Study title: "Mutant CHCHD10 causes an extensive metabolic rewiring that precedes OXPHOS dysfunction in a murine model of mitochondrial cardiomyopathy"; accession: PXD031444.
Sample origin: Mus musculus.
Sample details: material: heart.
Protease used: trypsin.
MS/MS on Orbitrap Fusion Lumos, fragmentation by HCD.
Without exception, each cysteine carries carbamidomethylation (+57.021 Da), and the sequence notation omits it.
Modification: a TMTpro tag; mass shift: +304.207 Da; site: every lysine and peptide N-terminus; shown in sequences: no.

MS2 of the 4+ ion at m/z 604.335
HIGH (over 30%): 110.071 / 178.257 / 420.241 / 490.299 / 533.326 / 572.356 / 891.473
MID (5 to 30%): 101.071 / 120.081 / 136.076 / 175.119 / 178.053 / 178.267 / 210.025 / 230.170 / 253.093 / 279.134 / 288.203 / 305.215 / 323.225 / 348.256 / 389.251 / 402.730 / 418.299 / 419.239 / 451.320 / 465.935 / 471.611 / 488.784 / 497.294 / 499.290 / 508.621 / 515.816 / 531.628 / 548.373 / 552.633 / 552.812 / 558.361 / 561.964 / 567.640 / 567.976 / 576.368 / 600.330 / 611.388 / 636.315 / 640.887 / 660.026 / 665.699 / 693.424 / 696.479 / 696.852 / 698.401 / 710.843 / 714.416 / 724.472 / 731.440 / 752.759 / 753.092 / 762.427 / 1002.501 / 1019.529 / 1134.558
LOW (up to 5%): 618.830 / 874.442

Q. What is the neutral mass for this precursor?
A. It is 2413.311 Da, since (m/z − 1.00728) × 4 gives that value.

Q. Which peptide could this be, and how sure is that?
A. DLRDLLLHDQCQITTLR [0.99]

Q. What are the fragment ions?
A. b_1+ = 420.241, imm H = 110.071, b_2+ = 533.326, b_7++ = 572.356, y_4+ = 490.299, y_7+ = 891.473, y_16+++ = 665.699, y_6+ = 731.440, b_9++ = 698.401, b_9+++ = 465.935, y_8+ = 1019.529, y_9+ = 1134.558, b_6++ = 515.816, y_1+ = 175.119, b_10+++ = 508.621, b_8++ = 640.887, internal HD = 253.093, y_8-NH3+ = 1002.501, y_3+ = 389.251, tag ion = 305.215, y_10++ = 636.315, b_11+++ = 561.964, y_6-NH3+ = 714.416, b_10++ = 762.427, y_2+ = 288.203, b_4++ = 402.730, imm Q = 101.071, y_7-NH3+ = 874.442